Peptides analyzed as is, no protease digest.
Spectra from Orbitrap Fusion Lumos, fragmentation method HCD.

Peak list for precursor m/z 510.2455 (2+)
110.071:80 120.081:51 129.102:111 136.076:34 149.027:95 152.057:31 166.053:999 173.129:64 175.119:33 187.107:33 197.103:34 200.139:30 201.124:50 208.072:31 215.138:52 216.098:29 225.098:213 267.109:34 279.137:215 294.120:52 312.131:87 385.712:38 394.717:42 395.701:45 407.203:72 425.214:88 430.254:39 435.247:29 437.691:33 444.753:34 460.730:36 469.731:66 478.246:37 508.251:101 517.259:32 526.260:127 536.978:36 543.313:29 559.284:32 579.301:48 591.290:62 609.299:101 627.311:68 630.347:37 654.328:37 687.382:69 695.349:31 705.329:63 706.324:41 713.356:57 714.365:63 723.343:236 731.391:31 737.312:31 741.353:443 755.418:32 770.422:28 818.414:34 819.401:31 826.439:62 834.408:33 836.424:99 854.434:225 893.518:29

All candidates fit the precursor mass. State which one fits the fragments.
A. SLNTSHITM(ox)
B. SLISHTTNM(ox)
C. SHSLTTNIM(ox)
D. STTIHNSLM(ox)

Choose C, SHSLTTNIM(ox).

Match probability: 99%
Assigned peaks:
imm(H): 110.071
y1: 166.053
internal SL-CO: 173.129
a2: 197.103
internal SL: 201.124
y2-CH4SO: 215.138
internal TN: 216.098
b2: 225.098
y2: 279.137
b3-H2O: 294.120
b3: 312.131
b4-H2O: 407.203
b4: 425.214
precursor-CH4SO^2: 478.246
b5-H2O: 508.251
b5: 526.260
b6-H2O: 609.299
b6: 627.311
a7: 713.356
b7-H2O: 723.343
y7-CH4SO: 731.391
b7: 741.353
a8: 826.439
b8-H2O: 836.424
b8: 854.434